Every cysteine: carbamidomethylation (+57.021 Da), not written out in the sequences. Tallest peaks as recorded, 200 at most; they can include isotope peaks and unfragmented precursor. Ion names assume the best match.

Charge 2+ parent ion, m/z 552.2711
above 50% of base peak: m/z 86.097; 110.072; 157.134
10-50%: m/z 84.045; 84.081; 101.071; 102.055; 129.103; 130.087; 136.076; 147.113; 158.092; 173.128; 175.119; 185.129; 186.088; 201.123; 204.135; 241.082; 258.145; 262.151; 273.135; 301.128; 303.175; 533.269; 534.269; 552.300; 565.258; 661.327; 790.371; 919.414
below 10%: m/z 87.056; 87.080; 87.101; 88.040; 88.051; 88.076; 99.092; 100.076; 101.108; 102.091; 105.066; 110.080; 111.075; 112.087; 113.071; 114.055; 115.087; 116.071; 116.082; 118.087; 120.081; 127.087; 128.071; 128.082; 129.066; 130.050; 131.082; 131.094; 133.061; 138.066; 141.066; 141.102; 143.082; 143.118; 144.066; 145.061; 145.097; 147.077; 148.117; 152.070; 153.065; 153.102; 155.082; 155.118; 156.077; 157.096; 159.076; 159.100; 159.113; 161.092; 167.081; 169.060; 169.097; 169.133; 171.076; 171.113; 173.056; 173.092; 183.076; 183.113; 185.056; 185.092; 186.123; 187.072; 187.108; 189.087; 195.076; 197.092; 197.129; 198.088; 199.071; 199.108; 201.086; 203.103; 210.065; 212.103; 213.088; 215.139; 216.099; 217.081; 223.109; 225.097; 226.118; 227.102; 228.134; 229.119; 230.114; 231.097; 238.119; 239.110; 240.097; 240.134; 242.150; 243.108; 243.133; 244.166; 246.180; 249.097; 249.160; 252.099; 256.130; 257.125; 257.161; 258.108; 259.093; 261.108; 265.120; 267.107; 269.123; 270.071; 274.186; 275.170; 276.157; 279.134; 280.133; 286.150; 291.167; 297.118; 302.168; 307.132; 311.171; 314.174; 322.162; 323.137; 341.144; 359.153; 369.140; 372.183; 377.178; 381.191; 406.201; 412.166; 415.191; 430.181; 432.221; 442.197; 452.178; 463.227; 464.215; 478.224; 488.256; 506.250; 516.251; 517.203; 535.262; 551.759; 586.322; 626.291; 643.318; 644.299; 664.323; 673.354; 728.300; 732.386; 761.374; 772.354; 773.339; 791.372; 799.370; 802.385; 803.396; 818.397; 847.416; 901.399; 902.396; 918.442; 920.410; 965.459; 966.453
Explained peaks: 84.05 imm(E-H2O), 86.10 imm(L/I), 87.10 imm(L/I) isotope, 101.07 imm(Q), 102.06 imm(E), 112.09 imm(R-NH3), 157.13 a2, 158.09 y1-NH3, 175.12 y1, 185.13 b2, 203.10 internal TE-CO, 212.10 internal QT-H2O, 213.09 internal TE-H2O, 215.14 internal LE-CO, 230.11 internal QT, 231.10 internal TE, 240.10 internal EQ-H2O, 241.08 internal EE-H2O, 243.13 internal LE, 258.11 internal EQ, 259.09 internal EE, 286.15 y2-NH3, 303.18 y2, 314.17 b3, 322.16 y5-H2O++, 415.19 y3-NH3, 432.22 y3, 533.27 y4, 534.27 y4 isotope, 643.32 y5-H2O, 644.30 y5-NH3, 661.33 y5, 772.35 y6-H2O, 773.34 y6-NH3, 790.37 y6, 791.37 y6 isotope, 901.40 y7-H2O, 902.40 y7-H2O isotope, 919.41 y7, 920.41 y7 isotope
Proposed sequence: ALEEQTEQR - very high
Theoretical neutral mass: 1102.5255 Da
Error: +2.0 ppm
Cleavages seen: 7 of 8
Protein's organism: Caenorhabditis elegans
Neutral mass: 1102.528 Da
Order not shown by the fragments: A1-L2
Looks chimeric with: HYESPNVEK (2+, m/z 551.76): 147.11 y1, 276.16 y2, 301.13 b2, 517.20 b4, 586.32 y5, 673.35 y6, 728.30 b6, 965.46 y8

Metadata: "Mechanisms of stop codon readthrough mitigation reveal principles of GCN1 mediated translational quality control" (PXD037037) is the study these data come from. Organisms in this study: Caenorhabditis elegans and Homo sapiens. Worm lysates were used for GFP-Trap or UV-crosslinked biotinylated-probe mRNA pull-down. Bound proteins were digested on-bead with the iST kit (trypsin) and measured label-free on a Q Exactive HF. Protease used: trypsin. These are HCD spectra acquired on Q Exactive HF.